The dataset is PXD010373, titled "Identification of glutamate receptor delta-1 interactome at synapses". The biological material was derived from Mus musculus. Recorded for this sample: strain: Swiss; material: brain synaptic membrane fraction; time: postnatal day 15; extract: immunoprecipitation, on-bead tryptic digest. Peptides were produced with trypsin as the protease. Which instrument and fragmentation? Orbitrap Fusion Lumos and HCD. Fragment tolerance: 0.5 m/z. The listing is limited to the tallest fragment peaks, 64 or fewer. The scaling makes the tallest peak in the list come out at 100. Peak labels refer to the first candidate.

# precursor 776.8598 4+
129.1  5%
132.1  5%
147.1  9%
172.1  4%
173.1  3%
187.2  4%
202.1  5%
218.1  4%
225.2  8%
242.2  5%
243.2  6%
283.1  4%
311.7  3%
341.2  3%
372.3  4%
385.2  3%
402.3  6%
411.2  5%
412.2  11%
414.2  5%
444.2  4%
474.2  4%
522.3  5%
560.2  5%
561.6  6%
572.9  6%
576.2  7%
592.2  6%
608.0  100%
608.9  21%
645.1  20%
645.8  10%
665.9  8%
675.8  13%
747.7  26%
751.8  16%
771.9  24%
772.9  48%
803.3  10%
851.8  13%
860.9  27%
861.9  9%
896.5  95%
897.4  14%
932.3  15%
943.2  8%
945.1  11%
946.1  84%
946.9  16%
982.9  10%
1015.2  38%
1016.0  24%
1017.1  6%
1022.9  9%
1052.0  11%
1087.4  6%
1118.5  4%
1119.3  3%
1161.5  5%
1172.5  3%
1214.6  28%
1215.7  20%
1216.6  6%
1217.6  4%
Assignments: 147.1 [y1 +K], 218.1 [y2 +A], 474.2 [y4 +KQ], 803.3 [y7 +ELS], 402.3 [y7²⁺], 932.3 [y8 +E], 1214.6 [y11 +PGQ], 608.0 [y11²⁺], 645.1 [y19³⁺], 1172.5 [b11], 665.9 [b13²⁺ +GT], 860.9 [b17²⁺], 896.5 [b18²⁺ +A], 946.1 [b19²⁺ +V], 1022.9 [b21²⁺ +PG], 129.1 [y1-H2O], 851.8 [b17-H2O²⁺], 1215.7 [y11 isotope]
Leading candidate: SSDDSWGRGSHGTSSSEAVPGQEELSKQAK
Confidence in the match: 0.90
Modifications: none; Calculated monoisotopic mass: 3103.4079 Da; Bonds covered: 11 of 29; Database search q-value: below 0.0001; Species: Mus musculus; Measured neutral mass: 3103.410 Da; Residues the ladder does not order: S1-H11, G12-T13, S14-E17, P20-G21, E24-S26, K27-Q28